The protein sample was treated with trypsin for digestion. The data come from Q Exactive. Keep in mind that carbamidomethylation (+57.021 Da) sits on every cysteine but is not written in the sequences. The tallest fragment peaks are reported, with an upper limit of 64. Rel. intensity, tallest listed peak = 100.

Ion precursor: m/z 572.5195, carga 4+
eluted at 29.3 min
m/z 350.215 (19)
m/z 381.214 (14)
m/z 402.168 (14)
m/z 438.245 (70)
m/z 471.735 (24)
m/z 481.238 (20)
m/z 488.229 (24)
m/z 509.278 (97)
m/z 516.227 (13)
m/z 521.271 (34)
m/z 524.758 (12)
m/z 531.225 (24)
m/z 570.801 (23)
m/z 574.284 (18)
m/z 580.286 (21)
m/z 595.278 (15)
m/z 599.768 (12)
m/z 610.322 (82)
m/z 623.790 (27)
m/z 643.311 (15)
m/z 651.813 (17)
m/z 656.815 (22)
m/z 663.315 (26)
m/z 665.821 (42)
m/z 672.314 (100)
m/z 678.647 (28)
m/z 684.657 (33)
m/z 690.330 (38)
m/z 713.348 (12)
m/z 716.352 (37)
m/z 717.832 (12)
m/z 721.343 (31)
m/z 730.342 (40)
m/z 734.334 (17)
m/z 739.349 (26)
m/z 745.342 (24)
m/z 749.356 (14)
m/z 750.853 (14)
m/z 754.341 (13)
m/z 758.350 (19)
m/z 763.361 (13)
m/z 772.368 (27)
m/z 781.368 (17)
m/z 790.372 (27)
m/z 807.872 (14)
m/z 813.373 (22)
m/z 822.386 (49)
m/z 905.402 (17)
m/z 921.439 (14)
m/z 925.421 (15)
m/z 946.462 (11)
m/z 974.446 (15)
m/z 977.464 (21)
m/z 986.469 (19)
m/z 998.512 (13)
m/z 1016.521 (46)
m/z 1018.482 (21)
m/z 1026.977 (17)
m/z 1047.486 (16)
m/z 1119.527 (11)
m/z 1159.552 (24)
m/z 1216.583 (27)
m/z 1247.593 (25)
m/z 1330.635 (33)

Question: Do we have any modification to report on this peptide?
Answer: Yes - oxidation on M2 and oxidation on M7.

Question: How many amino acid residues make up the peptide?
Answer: The peptide has 21 residues.

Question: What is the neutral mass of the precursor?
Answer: The expression (m/z − 1.00728) × 4 evaluates to 2286.049 Da.

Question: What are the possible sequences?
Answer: AM[Oxidation]PNTLM[Oxidation]FRPADGNETAGAYK (prob. 0.99)

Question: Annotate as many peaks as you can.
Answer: 381.214 -> y3, 509.278 -> y5, 531.225 -> b5, 610.322 -> y6, 690.330 -> y19^3+, 717.832 -> b13^2+, 721.343 -> y7-18, 813.373 -> y15-18^2+, 822.386 -> y15^2+, 925.421 -> b17^2+, 977.464 -> y18-18^2+, 986.469 -> y18^2+